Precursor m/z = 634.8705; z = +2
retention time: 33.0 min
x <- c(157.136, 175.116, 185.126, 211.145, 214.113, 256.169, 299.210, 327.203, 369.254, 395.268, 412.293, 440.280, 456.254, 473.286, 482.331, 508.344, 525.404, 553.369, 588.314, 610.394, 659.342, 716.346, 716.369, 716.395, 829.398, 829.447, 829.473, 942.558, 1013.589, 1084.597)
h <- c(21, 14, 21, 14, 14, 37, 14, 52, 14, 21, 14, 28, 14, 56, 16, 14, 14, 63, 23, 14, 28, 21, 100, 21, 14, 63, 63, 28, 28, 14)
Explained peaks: 175.116 is y1, 473.286 is y4, 588.314 is y5, 659.342 is y6, 716.369 is y7, 829.447 is y8, 1013.589 is y10, 1084.597 is y11, 185.126 is b2, 256.169 is b3, 327.203 is b4, 440.280 is b5, 553.369 is b6, 610.394 is b7, 456.254 is y4-NH3, 157.136 is a2, 299.210 is a4, 412.293 is a5
Candidate sequences:
1) LAAALIGADGQIR | 99%
Modified residues: none
Chemical formula: C55H97N17O17
Precursor mass error: +1.3 ppm
Matched intensity: 70%
Protein: N-acetylmannosamine kinase (nanK, Q8X9H0)
Species: Escherichia coli
Observed mass: 1267.726 Da
Order not fixed by the main ion series: L1-A2, G10-I12

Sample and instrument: The digest was prepared with trypsin. The instrument was TripleTOF 5600.